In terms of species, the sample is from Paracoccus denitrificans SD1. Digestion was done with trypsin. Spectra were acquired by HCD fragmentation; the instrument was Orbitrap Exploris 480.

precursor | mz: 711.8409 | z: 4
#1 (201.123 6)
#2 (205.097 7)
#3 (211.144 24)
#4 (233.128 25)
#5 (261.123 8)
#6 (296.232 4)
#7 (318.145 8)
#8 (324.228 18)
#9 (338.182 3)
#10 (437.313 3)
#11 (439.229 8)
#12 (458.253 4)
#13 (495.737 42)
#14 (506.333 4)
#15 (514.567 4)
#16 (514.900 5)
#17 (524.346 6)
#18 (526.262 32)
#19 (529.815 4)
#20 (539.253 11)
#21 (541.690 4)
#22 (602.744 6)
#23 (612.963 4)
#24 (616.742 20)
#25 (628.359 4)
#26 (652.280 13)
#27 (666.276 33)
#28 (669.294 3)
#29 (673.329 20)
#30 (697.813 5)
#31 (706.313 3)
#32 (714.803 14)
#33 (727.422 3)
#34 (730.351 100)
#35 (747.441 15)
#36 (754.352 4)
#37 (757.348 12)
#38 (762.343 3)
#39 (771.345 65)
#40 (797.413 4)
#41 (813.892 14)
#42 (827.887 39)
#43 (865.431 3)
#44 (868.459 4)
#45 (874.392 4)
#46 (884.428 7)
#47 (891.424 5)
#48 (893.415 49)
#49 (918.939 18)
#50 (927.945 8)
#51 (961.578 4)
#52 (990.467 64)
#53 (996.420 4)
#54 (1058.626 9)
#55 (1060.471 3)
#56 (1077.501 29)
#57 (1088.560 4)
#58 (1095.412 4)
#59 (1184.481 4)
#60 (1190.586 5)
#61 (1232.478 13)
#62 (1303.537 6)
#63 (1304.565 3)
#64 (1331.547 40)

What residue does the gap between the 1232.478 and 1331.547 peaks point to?
The observed gap, 99.069, agrees with the residue mass of valine (V), 99.068.

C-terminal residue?
R = arginine.

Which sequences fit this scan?
FGMSEQDHYHVPLLISPYGFSTYR [confident]

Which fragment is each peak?
| m/z | ion |
|---|---|
| 201.12 | IS internal |
| 205.10 | b2 |
| 211.14 | PL internal |
| 233.13 | PY-CO internal |
| 261.12 | PY internal |
| 318.15 | PYG internal |
| 324.23 | PLL internal |
| 338.18 | y2 |
| 437.31 | PLLI internal |
| 439.23 | y3 |
| 495.74 | y8^2+ |
| 514.57 | b13^3+ |
| 514.90 | b13^3+ iso1 |
| 524.35 | PLLIS internal |
| 526.26 | y4 |
| 539.25 | y9^2+ |
| 616.74 | b10^2+ |
| 666.28 | b11^2+ |
| 673.33 | y5 |
| 714.80 | b12^2+ |
| 730.35 | y6 |
| 762.34 | b13-H2O^2+ |
| 771.35 | b13^2+ |
| 827.89 | b14^2+ |
| 884.43 | b15^2+ |
| 893.42 | y7 |
| 918.94 | b16-H2O^2+ |
| 927.95 | b16^2+ |
| 990.47 | y8 |
| 1060.47 | y9-NH3 |
| 1077.50 | y9 |
| 1095.41 | b9 |
| 1190.59 | y10 |
| 1232.48 | b10 |
| 1331.55 | b11 |

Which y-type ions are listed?
y2, y3, y4, y5, y6, y7, y8, y9 and y10.

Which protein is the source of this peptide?
5-hydroxyisourate hydrolase (Pden_3915, A1B8Y7), residues 91 to 114.